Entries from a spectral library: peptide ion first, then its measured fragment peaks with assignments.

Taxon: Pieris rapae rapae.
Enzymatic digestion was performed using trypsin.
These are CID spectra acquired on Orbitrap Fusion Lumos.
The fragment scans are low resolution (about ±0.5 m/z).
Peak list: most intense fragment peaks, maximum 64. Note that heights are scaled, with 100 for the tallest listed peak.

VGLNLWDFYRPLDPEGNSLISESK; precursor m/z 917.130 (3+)
(369.2 11%)
(452.2 8%)
(548.8 6%)
(581.1 14%) y11++
(683.3 9%) b6
(738.2 6%) b12++
(743.5 11%) y14++
(786.6 9%) b13-H2O++
(787.6 10%)
(795.4 24%) b13++
(796.4 14%)
(798.3 9%) b7
(804.4 6%)
(812.6 31%) y15-H2O++
(813.4 17%)
(821.6 28%) y15++
(822.4 12%)
(823.3 7%)
(865.2 13%) y22+++
(868.9 13%)
(877.2 10%)
(878.3 6%)
(884.9 7%)
(890.5 13%)
(892.5 7%)
(894.7 9%)
(898.2 7%)
(899.1 12%)
(900.2 18%)
(903.0 28%) y16++
(905.1 15%)
(906.5 15%)
(908.3 8%) b15++
(976.6 23%) y17++
(977.5 14%)
(1027.5 13%)
(1029.3 10%)
(1034.1 58%) y18++
(1035.1 34%)
(1090.8 6%)
(1093.3 14%)
(1108.4 8%) b9
(1126.0 6%)
(1127.2 100%) y19++
(1128.1 53%)
(1128.9 16%)
(1160.5 41%) y11
(1161.5 27%) y11 isotope
(1162.4 6%)
(1182.6 8%)
(1183.8 21%) y20++
(1184.6 15%)
(1185.5 6%)
(1191.7 13%)
(1231.7 9%) y21-H2O++
(1240.7 34%) y21++
(1241.4 15%)
(1255.4 8%)
(1288.6 8%)
(1298.0 8%)
(1325.6 7%) y23++
(1326.6 6%)
(1589.7 6%) b13
(1590.6 7%) b13 isotope
Chance of being right: 0.99